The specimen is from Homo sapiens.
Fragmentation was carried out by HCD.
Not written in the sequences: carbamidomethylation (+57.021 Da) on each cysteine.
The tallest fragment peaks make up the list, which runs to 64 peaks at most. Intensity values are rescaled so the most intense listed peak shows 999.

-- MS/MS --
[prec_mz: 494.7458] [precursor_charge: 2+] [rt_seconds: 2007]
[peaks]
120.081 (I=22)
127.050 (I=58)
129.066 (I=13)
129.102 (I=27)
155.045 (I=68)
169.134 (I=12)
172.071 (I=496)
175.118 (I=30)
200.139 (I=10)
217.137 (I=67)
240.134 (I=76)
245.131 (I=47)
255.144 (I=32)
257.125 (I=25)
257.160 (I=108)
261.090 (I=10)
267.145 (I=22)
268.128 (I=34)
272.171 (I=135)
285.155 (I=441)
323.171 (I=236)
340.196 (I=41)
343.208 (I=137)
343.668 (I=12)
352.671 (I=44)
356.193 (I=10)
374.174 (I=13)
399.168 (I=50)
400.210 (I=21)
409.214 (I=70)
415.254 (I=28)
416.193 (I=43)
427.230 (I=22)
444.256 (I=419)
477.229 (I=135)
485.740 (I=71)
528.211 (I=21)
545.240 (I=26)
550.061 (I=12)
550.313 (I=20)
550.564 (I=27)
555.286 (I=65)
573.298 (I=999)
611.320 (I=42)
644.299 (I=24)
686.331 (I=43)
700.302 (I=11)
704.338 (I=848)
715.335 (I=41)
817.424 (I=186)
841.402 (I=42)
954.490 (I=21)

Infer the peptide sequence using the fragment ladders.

With m/z 494.7458 and charge 2+, the precursor has a neutral mass of 987.477 Da.

With water plus a proton (19.018) as the starting point, the y ladder from the C-terminus reads:
y1 175.118: +156.100 = R
y2 272.171: +97.053 = P
y3 343.208: +71.037 = A
y4 444.256: +101.048 = T
y5 573.298: +129.042 = E
y6 704.338: +131.040 = M
y7 817.424: +113.086 = L/I
How far from the last y ion to MH+? 171.06 = a gap that may be G + N (this step gives no order)

b series, read from the N-terminus, starting from a proton (1.007):
b2 172.071: +171.064 = a gap that may be G + N (this step gives no order)
b3 285.155: +113.084 = L/I
b4 416.193: +131.038 = M
b5 545.240: +129.047 = E

Result: [gap 171.064]LMETAPR, incomplete where a mass is shown. Any L could be I.

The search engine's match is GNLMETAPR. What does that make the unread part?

171.064 = GN (calculated 171.064)
Whole peptide: calculated 987.481 Da, measured 987.477.

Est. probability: 99%
Fragment annotation: 175.12 -> y1 +R, 272.17 -> y2 +P, 343.21 -> y3 +A, 444.26 -> y4 +T, 573.30 -> y5 +E, 704.34 -> y6 +M, 352.67 -> y6^2, 817.42 -> y7 +L, 409.21 -> y7^2, 172.07 -> b2 +GN, 285.16 -> b3 +L, 416.19 -> b4 +M, 545.24 -> b5 +E, 255.14 -> y2-NH3, 427.23 -> y4-NH3, 555.29 -> y5-H2O, 686.33 -> y6-H2O, 343.67 -> y6-H2O^2, 400.21 -> y7-H2O^2, 155.05 -> b2-NH3, 267.15 -> b3-H2O, 268.13 -> b3-NH3, 399.17 -> b4-NH3, 528.21 -> b5-NH3, 700.30 -> b7-NH3, 257.16 -> a3, 485.74 -> parent-H2O^2, 217.14 -> internal-LM-CO, 245.13 -> internal-LM, 261.09 -> internal-ME, 374.17 -> internal-LME